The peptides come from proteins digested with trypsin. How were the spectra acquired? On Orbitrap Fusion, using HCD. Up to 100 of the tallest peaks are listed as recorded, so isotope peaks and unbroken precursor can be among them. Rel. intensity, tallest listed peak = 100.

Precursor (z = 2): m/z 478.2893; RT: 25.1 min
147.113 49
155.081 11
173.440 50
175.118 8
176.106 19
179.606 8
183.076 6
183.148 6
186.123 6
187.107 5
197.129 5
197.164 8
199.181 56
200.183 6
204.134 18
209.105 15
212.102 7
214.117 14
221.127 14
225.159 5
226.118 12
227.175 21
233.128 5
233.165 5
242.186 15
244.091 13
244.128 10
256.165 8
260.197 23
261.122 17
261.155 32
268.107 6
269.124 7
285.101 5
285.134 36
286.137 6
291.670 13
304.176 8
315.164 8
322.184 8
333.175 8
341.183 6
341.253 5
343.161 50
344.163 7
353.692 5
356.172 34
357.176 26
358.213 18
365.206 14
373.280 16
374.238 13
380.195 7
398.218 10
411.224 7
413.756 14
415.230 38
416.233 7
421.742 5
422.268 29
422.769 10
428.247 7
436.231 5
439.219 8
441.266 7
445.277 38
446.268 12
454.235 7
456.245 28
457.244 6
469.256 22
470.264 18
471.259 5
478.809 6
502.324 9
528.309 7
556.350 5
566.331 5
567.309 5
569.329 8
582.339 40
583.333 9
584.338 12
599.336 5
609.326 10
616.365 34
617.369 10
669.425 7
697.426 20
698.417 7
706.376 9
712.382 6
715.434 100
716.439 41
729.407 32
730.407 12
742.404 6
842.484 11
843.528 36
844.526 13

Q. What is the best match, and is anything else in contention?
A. ILFHALNK [99%]

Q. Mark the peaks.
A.
* 147.113 = y1
* 199.181 = a2
* 200.183 = a2 isotope
* 227.175 = b2
* 244.128 = y2-NH3
* 261.155 = y2
* 291.670 = b5^2+
* 322.184 = int(HAL)
* 356.172 = int(FHA)
* 365.206 = y6^2+
* 374.238 = b3
* 398.218 = int(LFH)
* 421.742 = y7^2+
* 428.247 = y4-NH3
* 436.231 = int(HALN)
* 445.277 = y4
* 469.256 = int(LFHA)
* 582.339 = b5
* 712.382 = y6-NH3
* 729.407 = y6
* 730.407 = y6 isotope
* 842.484 = y7

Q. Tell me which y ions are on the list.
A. y1, y2, y4, y6 and y7.